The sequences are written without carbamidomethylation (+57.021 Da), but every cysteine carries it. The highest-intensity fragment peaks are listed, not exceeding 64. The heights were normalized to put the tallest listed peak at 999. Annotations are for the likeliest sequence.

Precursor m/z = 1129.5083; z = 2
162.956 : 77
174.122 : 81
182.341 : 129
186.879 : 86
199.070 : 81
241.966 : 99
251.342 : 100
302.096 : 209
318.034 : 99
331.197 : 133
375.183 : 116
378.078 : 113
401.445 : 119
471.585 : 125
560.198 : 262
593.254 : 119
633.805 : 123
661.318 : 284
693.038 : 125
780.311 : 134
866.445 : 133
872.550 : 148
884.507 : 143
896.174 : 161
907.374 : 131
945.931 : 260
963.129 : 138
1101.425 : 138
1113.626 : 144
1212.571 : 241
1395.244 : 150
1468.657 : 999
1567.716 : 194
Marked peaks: 1468.66 is y13, 661.32 is y6, 560.20 is b5-H2O, 302.10 is int. GED, 1567.72 is y14, 331.20 is y3
Hits:
1. EFGEDLVEQNSSYVQDSPSK: 60%

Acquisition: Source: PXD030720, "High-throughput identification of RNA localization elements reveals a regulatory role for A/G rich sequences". In terms of species, the sample is from Mus musculus. Desthiobiotinylated in vitro transcribed RNA probes on streptavidin beads incubated with differentiated CAD or N2a cell lysate; eluates TCA-precipitated, microwave-assisted trypsin digestion; nanoAcquity UPLC with Q Exactive, HCD; MaxQuant label-free. Proteins were cut into peptides with trypsin. Instrument for these spectra: Q Exactive HF. The peak lists were processed by MaxQuant, which moves fragments of known charge to their 1+ m/z.